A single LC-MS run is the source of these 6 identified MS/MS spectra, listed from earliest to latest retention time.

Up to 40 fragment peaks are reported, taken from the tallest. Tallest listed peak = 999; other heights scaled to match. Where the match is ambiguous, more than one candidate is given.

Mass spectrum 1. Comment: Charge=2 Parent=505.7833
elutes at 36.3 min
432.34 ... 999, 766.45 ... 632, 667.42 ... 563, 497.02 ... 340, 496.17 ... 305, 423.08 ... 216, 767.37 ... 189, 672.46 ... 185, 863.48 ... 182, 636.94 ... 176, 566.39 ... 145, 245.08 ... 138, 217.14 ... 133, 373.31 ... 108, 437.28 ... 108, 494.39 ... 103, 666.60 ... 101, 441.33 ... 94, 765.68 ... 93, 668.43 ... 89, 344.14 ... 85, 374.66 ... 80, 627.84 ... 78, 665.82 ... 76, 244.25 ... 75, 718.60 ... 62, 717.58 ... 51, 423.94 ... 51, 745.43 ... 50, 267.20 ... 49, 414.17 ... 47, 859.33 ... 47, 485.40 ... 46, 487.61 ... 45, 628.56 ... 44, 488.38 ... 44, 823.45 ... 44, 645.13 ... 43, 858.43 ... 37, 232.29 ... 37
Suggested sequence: FPVTEAVNK[Label:13C(6)] (99%)
Elemental formula: C40[13C]6H73N11O14
Theoretical neutral mass: 1009.5540 Da
Explained intensity: 62%
Backbone bonds with an ion: 7 of 8
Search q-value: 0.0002
Fragment ions:
217.14 → a2+
245.08 → b2+
267.20 → y2+
344.14 → b3+
432.34 → y8++
437.28 → y4+
497.02 → precursor-H2O++
566.39 → y5+
667.42 → y6+
668.43 → y6+ M+1
766.45 → y7+
767.37 → y7+ M+1
858.43 → b8+
863.48 → y8+

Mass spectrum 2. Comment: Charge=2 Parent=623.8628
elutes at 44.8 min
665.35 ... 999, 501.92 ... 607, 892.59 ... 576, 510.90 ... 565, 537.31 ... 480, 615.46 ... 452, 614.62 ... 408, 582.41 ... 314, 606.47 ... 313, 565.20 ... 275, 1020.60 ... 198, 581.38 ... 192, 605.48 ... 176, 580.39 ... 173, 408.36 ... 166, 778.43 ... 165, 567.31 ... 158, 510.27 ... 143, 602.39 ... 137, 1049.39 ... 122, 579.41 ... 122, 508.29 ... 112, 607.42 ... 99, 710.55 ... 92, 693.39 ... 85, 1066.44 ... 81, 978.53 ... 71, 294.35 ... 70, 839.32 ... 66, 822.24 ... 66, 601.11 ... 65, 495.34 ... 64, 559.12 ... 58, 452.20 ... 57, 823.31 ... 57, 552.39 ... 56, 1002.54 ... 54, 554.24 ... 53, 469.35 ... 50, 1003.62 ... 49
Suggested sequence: LLQNIQENIR[Label:13C(6)] (99%)
Elemental formula: C47[13C]6H93N17O17
Theoretical neutral mass: 1245.7137 Da
Explained intensity: 57%
Backbone bonds with an ion: 9 of 9
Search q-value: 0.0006
Fragment ions:
294.35 → y2+
408.36 → y3+
452.20 → b4-NH3+
469.35 → b4+
510.90 → y8++
537.31 → y4+
567.31 → y9++
582.41 → b5+
614.62 → precursor-H2O++
665.35 → y5+
693.39 → b6-NH3+
710.55 → b6+
778.43 → y6+
839.32 → b7+
892.59 → y7+
1002.54 → y8-H2O+
1020.60 → y8+
1066.44 → b9+

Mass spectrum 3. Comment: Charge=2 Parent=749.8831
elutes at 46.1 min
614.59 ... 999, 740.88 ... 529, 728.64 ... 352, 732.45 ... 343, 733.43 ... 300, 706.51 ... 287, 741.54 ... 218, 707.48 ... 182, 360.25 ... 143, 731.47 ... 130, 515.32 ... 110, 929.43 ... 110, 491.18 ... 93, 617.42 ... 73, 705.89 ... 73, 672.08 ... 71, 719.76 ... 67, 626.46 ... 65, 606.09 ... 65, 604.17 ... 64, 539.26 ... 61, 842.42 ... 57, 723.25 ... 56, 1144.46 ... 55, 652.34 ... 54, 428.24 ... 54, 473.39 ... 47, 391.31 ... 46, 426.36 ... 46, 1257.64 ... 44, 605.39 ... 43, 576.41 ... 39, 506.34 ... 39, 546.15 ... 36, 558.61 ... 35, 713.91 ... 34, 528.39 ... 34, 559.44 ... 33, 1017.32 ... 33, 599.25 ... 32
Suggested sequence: QILSQSTDSLNMR[Label:13C(6)] (99%)
Elemental formula: C54[13C]6H105N19O23S
Theoretical neutral mass: 1497.7553 Da
Explained intensity: 20%
Backbone bonds with an ion: 7 of 12
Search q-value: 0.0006
Fragment ions:
426.36 → y3+
539.26 → y4+
626.46 → y5+
723.25 → y6-H2O+
740.88 → precursor-H2O++
842.42 → y7+
929.43 → y8+
1144.46 → y10+
1257.64 → y11+

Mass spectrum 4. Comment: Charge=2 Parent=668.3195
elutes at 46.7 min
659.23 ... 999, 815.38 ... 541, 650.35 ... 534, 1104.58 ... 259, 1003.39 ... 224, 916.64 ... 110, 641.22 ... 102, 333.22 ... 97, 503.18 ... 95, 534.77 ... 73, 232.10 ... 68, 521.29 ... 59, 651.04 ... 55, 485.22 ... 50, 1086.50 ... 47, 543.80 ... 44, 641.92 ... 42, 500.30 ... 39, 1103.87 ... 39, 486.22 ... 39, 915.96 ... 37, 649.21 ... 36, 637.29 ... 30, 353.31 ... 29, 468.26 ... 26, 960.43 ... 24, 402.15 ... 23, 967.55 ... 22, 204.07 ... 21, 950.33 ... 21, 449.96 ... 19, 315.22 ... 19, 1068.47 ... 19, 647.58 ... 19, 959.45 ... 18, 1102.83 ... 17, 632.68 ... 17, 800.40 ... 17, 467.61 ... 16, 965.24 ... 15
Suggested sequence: C[Carbamidomethyl]ATSTPAFFAEK[Label:13C(6)] (99%)
Elemental formula: C53[13C]6H88N14O19S
Theoretical neutral mass: 1334.6272 Da
Explained intensity: 68%
Backbone bonds with an ion: 6 of 11
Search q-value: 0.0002
Fragment ions:
204.07 → a2+
232.10 → b2+
315.22 → b3-H2O+
333.22 → b3+
353.31 → y3+
402.15 → b4-H2O+
500.30 → y4+
503.18 → b5-H2O+
521.29 → b5+
543.80 → y10-H2O++
659.23 → precursor-H2O++
815.38 → y7+
916.64 → y8+
1003.39 → y9+
1086.50 → y10-H2O+
1104.58 → y10+

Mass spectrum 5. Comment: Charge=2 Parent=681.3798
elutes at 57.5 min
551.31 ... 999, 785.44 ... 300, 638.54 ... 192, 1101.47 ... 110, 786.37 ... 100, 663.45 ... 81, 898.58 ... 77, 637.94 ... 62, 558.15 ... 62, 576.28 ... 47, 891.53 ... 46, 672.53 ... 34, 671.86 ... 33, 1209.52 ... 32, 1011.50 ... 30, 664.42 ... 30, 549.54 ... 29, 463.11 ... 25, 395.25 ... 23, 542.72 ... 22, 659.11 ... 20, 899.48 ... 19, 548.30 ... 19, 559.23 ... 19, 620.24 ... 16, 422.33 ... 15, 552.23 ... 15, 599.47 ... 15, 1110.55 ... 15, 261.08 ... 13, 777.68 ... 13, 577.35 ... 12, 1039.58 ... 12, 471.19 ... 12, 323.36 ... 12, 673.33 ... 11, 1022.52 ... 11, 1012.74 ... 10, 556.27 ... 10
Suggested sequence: MEPLNNLQVAVK[Label:13C(6)] (99%)
Elemental formula: C53[13C]6H102N16O18S
Theoretical neutral mass: 1360.7480 Da
Explained intensity: 53%
Backbone bonds with an ion: 5 of 11
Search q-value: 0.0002
Fragment ions:
551.31 → y10++
663.45 → y6+
664.42 → y6+ M+1
672.53 → precursor-H2O++
891.53 → y8+
1011.50 → a9+
1101.47 → y10+
1110.55 → b10+
1209.52 → b11+

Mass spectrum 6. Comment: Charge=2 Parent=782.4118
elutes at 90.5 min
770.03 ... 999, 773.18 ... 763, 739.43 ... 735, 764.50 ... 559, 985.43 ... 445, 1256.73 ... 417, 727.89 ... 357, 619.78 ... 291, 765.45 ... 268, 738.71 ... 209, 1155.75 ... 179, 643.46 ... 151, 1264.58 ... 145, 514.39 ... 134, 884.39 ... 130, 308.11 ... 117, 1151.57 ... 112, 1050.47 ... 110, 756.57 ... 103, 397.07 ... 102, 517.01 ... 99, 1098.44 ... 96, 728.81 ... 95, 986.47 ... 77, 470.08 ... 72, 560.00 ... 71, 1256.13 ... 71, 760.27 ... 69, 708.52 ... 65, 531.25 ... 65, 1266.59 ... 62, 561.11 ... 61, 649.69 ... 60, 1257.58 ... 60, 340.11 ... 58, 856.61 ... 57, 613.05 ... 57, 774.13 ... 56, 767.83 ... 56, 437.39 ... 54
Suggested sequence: FC[Carbamidomethyl]TGLTQIETLFK[Label:13C(6)] (99%)
Elemental formula: C65[13C]6H112N16O21S
Theoretical neutral mass: 1562.8110 Da
Explained intensity: 53%
Backbone bonds with an ion: 10 of 12
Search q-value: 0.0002
Fragment ions:
308.11 → b2+
514.39 → y4+
619.78 → y11-H2O++
643.46 → y5+
739.43 → y6-NH3+
756.57 → y6+
773.18 → precursor-H2O++
884.39 → y7+
985.43 → y8+
986.47 → y8+ M+1
1050.47 → b9+
1098.44 → y9+
1151.57 → b10+
1155.75 → y10+
1256.73 → y11+
1257.58 → y11+ M+1
1264.58 → b11+

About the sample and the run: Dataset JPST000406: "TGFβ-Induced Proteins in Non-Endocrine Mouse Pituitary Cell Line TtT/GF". The sample derives from Mus musculus. The sample: strain: TtT/GF; material: cultured cells; silac mix: vehicle (light) and TGFβ (heavy); fraction: fraction 10. Enzymatic digestion was performed using trypsin. Measured on LTQ Orbitrap. Fragment m/z values are accurate only to about 0.5.